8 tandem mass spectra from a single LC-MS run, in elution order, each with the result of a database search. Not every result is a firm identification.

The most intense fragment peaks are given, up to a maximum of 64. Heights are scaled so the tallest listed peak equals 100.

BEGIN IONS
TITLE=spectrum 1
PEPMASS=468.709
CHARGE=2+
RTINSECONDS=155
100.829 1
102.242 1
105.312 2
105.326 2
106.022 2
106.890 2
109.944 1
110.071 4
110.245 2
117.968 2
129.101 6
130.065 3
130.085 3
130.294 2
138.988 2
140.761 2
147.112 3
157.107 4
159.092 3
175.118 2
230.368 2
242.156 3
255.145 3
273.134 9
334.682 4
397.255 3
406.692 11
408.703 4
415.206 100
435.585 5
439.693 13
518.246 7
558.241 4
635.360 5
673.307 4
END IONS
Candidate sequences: none found
Precursor neutral mass: 935.403 Da

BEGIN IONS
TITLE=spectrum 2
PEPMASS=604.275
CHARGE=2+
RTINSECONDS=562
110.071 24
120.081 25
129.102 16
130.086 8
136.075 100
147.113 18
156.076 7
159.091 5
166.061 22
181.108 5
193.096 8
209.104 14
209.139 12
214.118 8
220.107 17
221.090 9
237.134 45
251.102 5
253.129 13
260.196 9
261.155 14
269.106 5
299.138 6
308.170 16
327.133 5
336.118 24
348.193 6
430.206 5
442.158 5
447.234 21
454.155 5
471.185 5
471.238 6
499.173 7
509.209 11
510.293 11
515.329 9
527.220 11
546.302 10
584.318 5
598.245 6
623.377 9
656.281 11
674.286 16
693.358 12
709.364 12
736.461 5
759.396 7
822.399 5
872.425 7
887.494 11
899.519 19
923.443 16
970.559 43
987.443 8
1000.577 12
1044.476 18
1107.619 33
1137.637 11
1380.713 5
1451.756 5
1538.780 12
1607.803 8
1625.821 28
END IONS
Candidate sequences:
  YGDYYVWNK | 0.99
Modifications: none
Monoisotopic mass: 1206.5346 Da
Precursor neutral mass: 1206.535 Da
Residues whose order the peaks leave open: none
Fragment annotation: 147.113: y1, 261.155: y2, 447.234: y3, 546.302: y4, 709.364: y5, 872.425: y6, 987.443: y7, 1044.476: y8, 221.090: b2, 336.118: b3, 499.173: b4, 129.102: y1-H2O, 130.086: y1-NH3, 430.206: y3-NH3, 193.096: a2, 471.185: a4, 442.158: internal DYY, 136.075: immonium Y, 159.091: immonium W

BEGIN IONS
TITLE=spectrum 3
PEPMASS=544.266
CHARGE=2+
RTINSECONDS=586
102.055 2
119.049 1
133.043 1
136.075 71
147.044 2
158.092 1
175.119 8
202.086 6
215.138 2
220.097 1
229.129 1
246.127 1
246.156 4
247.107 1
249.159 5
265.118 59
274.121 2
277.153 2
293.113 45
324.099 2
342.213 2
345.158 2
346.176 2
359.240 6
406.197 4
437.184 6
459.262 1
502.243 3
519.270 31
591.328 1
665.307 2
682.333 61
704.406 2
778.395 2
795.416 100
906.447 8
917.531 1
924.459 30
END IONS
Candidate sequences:
  YELYC(cam)LAR | 0.99
Modifications: carbamidomethylation on C5
Monoisotopic mass: 1086.5168 Da
Precursor neutral mass: 1086.517 Da
Residues whose order the peaks leave open: none
Fragment annotation: 175.119: y1, 246.156: y2, 359.240: y3, 519.270: y4, 682.333: y5, 795.416: y6, 924.459: y7, 293.113: b2, 406.197: b3, 158.092: y1-NH3, 229.129: y2-NH3, 342.213: y3-NH3, 502.243: y4-NH3, 665.307: y5-NH3, 778.395: y6-NH3, 906.447: y7-H2O, 265.118: a2, 246.127: internal C(cam)L-CO, 249.159: internal LY-CO, 274.121: internal C(cam)L, 277.153: internal LY, 324.099: internal YC(cam), 345.158: internal C(cam)LA, 437.184: internal LYC(cam), 102.055: immonium E, 133.043: immonium C(cam), 136.075: immonium Y

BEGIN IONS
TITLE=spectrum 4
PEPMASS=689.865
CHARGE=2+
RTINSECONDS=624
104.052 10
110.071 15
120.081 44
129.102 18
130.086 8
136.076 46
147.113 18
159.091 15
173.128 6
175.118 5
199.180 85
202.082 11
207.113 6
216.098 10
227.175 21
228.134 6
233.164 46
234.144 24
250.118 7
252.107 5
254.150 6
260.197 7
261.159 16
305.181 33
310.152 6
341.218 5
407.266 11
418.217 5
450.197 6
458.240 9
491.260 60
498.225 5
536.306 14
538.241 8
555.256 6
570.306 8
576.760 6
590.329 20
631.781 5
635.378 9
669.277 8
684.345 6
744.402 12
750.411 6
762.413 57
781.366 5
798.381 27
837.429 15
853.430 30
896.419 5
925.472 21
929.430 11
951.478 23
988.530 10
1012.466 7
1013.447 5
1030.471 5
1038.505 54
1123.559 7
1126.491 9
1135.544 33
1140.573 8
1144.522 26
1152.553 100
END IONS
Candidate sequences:
  LINSNSDVEFLK | 0.99
Modifications: none
Monoisotopic mass: 1377.7140 Da
Precursor neutral mass: 1377.715 Da
Residues whose order the peaks leave open: none
Fragment annotation: 147.113: y1, 260.197: y2, 407.266: y3, 536.306: y4, 635.378: y5, 750.411: y6, 837.429: y7, 951.478: y8, 1038.505: y9, 1152.553: y10, 227.175: b2, 341.218: b3, 129.102: y1-H2O, 130.086: y1-NH3, 1135.544: y10-NH3, 199.180: a2, 120.081: immonium F

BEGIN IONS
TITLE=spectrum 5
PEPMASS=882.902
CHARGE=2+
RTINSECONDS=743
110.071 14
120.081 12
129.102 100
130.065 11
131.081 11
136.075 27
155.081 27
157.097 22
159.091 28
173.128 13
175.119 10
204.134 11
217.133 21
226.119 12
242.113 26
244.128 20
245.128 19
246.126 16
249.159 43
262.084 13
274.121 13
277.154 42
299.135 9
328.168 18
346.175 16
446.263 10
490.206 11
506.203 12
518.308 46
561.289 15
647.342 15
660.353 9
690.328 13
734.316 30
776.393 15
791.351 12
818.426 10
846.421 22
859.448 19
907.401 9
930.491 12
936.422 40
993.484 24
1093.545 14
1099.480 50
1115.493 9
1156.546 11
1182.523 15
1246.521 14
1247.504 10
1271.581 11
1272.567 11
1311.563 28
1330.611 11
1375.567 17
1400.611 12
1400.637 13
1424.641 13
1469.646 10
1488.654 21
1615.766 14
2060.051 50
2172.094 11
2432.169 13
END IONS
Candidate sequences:
  YILEM(ox)YC(cam)EEPFVR | 0.99
Modifications: oxidation on M5 and carbamidomethylation on C7
Monoisotopic mass: 1763.7899 Da
Precursor neutral mass: 1763.789 Da
Residues whose order the peaks leave open: Y1-I2, P10-V12
Fragment annotation: 175.119: y1, 518.308: y4, 647.342: y5, 776.393: y6, 936.422: y7, 1099.480: y8, 1246.521: y9, 1375.567: y10, 1488.654: y11, 277.154: b2, 1247.504: b9, 1182.523: y9-CH4SO, 1311.563: y10-CH4SO, 1424.641: y11-CH4SO, 249.159: a2, 120.081: immonium F, 136.075: immonium Y

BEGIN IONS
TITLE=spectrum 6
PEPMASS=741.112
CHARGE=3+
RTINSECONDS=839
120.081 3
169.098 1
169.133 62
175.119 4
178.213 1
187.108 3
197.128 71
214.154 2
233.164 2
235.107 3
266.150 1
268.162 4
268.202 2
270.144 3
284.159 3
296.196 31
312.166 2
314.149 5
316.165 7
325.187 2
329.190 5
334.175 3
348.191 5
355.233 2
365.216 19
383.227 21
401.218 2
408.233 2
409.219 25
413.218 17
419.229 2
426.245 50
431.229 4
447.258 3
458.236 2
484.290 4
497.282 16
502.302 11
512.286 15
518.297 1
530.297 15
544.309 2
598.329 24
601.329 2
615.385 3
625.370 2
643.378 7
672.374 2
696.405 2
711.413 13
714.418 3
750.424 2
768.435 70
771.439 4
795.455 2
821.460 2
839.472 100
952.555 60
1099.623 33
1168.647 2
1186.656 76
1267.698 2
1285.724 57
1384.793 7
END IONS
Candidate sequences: no reliable match
Precursor neutral mass: 2220.314 Da

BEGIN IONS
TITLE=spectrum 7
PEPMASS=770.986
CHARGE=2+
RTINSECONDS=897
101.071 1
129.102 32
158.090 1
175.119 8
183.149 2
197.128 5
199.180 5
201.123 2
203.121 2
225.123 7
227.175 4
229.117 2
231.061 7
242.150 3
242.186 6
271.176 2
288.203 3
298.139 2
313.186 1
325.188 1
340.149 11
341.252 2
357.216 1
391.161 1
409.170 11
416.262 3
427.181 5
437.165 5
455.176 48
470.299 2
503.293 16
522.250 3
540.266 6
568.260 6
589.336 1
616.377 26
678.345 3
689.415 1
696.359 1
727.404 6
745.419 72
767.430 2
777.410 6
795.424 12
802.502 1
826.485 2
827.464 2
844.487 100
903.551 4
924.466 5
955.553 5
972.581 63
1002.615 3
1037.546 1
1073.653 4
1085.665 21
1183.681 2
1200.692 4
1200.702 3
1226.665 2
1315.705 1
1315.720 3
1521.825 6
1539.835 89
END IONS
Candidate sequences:
  LILQAVTLQTSLLK | 0.90
Modifications: none
Monoisotopic mass: 1539.9600 Da
Precursor neutral mass: 1539.957 Da
Residues whose order the peaks leave open: L3-Q4, Q9-K14
Fragment annotation: 689.415: y6, 802.502: y7, 903.551: y8, 1002.615: y9, 1073.653: y10, 227.175: b2, 129.102: y1-H2O, 242.186: y2-H2O, 199.180: a2, 101.071: immonium Q

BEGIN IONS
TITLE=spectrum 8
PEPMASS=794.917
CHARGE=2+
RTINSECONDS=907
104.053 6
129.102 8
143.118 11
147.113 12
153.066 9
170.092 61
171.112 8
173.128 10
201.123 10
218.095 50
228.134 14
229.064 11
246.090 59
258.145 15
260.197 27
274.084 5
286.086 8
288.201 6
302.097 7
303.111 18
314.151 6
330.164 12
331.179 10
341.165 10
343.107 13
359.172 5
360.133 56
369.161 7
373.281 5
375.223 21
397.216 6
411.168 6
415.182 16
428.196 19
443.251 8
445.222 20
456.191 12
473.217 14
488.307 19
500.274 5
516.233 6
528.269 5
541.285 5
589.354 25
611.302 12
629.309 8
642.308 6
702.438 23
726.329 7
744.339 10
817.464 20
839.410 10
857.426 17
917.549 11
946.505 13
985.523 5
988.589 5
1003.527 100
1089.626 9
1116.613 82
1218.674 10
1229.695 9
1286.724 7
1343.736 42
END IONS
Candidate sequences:
  NMGGILGEDLTLDLK | 0.99
Modifications: none
Monoisotopic mass: 1587.8178 Da
Precursor neutral mass: 1587.819 Da
Residues whose order the peaks leave open: N1-M2
Fragment annotation: 147.113: y1, 260.197: y2, 375.223: y3, 488.307: y4, 589.354: y5, 702.438: y6, 817.464: y7, 946.505: y8, 1003.527: y9, 1116.613: y10, 1229.695: y11, 1286.724: y12, 1343.736: y13, 246.090: b2, 303.111: b3, 360.133: b4, 473.217: b5, 129.102: y1-H2O, 985.523: y9-H2O, 229.064: b2-NH3, 286.086: b3-NH3, 343.107: b4-NH3, 456.191: b5-NH3, 218.095: a2, 445.222: a5, 143.118: internal GI-CO, 171.112: internal GI, 228.134: internal GGI, 302.097: internal GED, 330.164: internal DLT, 359.172: internal MGGI, 415.182: internal LGED, 443.251: internal DLTL, 104.053: immonium M

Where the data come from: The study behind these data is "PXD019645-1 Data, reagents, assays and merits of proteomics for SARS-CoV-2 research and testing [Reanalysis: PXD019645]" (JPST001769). The enzyme used for digestion was trypsin. Spectra from Orbitrap Fusion Lumos.